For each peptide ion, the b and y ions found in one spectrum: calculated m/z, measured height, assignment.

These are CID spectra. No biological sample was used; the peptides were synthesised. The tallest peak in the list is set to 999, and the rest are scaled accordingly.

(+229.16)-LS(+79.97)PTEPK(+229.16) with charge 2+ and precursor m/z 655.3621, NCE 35
343.254 60 b1
376.276 60 y1
473.328 569 y2
510.253 180 b2
602.371 70 y3
703.419 20 y4
800.472 999 y5
837.396 140 b5
934.448 10 b6

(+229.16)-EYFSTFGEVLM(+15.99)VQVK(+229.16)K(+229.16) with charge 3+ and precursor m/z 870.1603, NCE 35
359.213 344 b1
367.270 78 y2++
376.276 488 y1
416.805 133 y3++
480.834 255 y4++
522.276 389 b2
530.368 289 y5++
603.886 189 y6++
660.428 144 y7++
669.345 455 b3
709.962 244 y8++
733.534 799 y2
756.377 455 b4
774.483 133 y9++
802.994 178 y10++
832.602 577 y3
857.424 322 b5
876.528 22 y11++
927.052 122 y12++
960.661 810 y4
970.568 311 y13++
1004.493 400 b6
1044.102 389 y14++
1059.729 433 y5
1061.514 233 b7
1117.103 422 b15++
1125.634 444 y15++
1190.557 999 b8
1206.764 166 y6
1289.625 511 b9
1319.849 78 y7
1402.709 244 b10
1549.745 55 b11
1648.813 33 b12
1875.940 11 b14

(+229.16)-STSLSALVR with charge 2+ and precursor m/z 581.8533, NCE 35
175.119 250 y1
229.658 10 y4++
274.187 30 y2
317.202 190 b1
387.271 30 y3
418.250 110 b2
458.309 70 y4
505.282 140 b3
545.341 130 y5
618.366 170 b4
658.425 110 y6
705.398 220 b5
745.457 230 y7
776.435 879 b6
846.504 420 y8
889.519 999 b7
988.588 739 b8

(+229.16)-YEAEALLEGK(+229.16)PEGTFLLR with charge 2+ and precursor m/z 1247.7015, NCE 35
393.234 40 b1
401.287 20 y3
522.276 190 b2
548.355 20 y4
593.313 130 b3
645.393 20 y9++
649.403 30 y5
673.903 70 y10++
706.425 280 y6
722.356 340 b4
738.425 20 y11++
781.945 30 b10++
793.393 390 b5
794.967 20 y12++
835.467 20 y7
851.509 50 y13++
887.027 110 y14++
894.993 70 b12++
906.477 410 b6
923.504 20 b13++
932.520 689 y8
951.549 40 y15++
974.027 20 b14++
987.067 110 y16++
1019.561 390 b7
1047.562 50 b15++
1051.588 80 y17++
1104.104 160 b16++
1148.604 559 b8
1160.646 200 b17++
1205.625 120 b9
1289.778 80 y9
1346.799 999 y10
1475.842 340 y11
1562.883 709 b10
1588.926 410 y12
1659.936 10 b11
1702.010 150 y13
1773.047 260 y14
1788.978 240 b12
1846.000 10 b13
1902.090 110 y15
1947.047 30 b14
1973.127 70 y16

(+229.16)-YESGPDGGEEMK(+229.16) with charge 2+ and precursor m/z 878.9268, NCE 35
376.276 386 y1
393.234 456 b1
507.316 596 y2
522.276 999 b2
546.266 18 y8++
609.308 579 b3
618.292 105 y10++
636.359 526 y3
666.330 561 b4
763.382 105 b5
765.401 123 y4
822.423 193 y5
879.444 18 y6
935.431 105 b7
992.452 105 b8
994.471 88 y7
1091.524 421 y8
1121.495 280 b9
1148.546 386 y9
1235.578 648 y10
1250.537 333 b10
1364.620 245 y11
1381.578 175 b11

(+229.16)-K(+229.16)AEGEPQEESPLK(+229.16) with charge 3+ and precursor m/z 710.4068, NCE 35
293.710 70 y3++
329.736 30 b2++
376.276 190 y1
394.258 140 b3++
422.768 50 b4++
487.290 849 b5++
489.360 120 y2
530.298 10 y7++
535.816 150 b6++
578.824 410 y8++
586.413 999 y3
587.428 280 b1
599.845 539 b7++
643.346 20 y9++
658.465 50 b2
664.367 430 b8++
671.856 20 y10++
673.445 689 y4
728.888 959 b9++
772.404 699 b10++
787.508 60 b3
802.487 280 y5
820.930 40 b11++
844.529 40 b4
877.472 100 b12++
931.530 200 y6
973.572 639 b5
1059.588 20 y7
1156.641 220 y8
1198.683 20 b7
1327.726 10 b8
1342.705 20 y10
1456.768 10 b9
1543.800 10 b10

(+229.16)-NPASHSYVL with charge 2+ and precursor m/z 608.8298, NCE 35
344.213 10 b1
368.701 40 b5++
412.217 150 b6++
493.748 430 b7++
512.303 20 b3
543.282 999 b8++
599.335 110 b4
736.394 50 b5
823.426 20 b6
873.446 10 y8

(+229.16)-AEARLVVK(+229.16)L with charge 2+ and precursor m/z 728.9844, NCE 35
301.207 62 b1
430.250 156 b2
435.274 10 b6++
478.845 31 y6++
484.808 31 b7++
489.360 229 y2
501.287 42 b3
514.363 999 y7++
578.884 31 y8++
588.428 166 y3
657.388 156 b4
663.437 708 b8++
687.497 125 y4
770.472 31 b5
800.581 239 y5
869.541 94 b6
956.682 31 y6
968.609 166 b7
1027.719 177 y7
1156.761 52 y8

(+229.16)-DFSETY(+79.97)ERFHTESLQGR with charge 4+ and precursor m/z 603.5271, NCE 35
175.119 20 y1
180.603 10 y3++
232.140 40 y2
237.145 10 y4++
280.661 20 y5++
345.197 210 b1
358.849 90 y9+++
360.199 170 y3
395.706 60 y7++
410.883 70 y10+++
453.897 80 y11+++
464.236 80 y8++
473.283 300 y4
492.266 200 b2
534.907 170 y12+++
537.770 90 y9++
541.234 390 b10+++
560.315 999 y5
568.589 579 y13+++
574.917 719 b11+++
579.298 899 b3
615.821 100 y10++
617.931 260 b12+++
646.942 160 b13+++
669.284 200 b8++
680.342 170 y11++
684.636 130 b14+++
689.358 350 y6
708.340 529 b4
727.323 80 b15+++
742.818 110 b9++
746.330 190 b16+++
790.405 240 y7
801.857 160 y12++
809.388 90 b5
811.348 529 b10++
852.380 290 y13++
861.872 20 b11++
916.902 30 y14++
926.393 30 b12++
927.464 20 y8
960.418 60 y15++
1026.451 20 b14++
1033.952 20 y16++
1052.417 70 b6
1181.460 40 b7

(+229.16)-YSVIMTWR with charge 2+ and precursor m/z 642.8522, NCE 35
361.198 100 y2
393.234 370 b1
446.739 30 y7++
462.246 160 y3
480.266 340 b2
579.334 609 b3
593.286 250 y4
692.418 999 b4
706.370 330 y5
805.439 240 y6
823.459 809 b5
892.471 849 y7
924.506 749 b6
1110.586 130 b7

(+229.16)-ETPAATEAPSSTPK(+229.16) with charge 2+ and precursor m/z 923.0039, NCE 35
359.213 180 b1
376.276 90 y1
460.260 340 b2
473.328 819 y2
523.290 10 y8++
557.313 10 b3
574.376 90 y3
628.350 180 b4
661.408 90 y4
693.377 30 y12++
699.387 250 b5
743.901 20 y13++
748.440 100 y5
800.435 160 b6
845.493 999 y6
916.530 80 y7
929.478 310 b7
1000.515 729 b8
1045.573 130 y8
1097.568 20 b9
1146.620 240 y9
1184.600 60 b10
1217.657 130 y10
1271.632 80 b11
1288.695 30 y11
1372.679 280 b12
1385.747 519 y12
1469.732 10 b13
1486.795 130 y13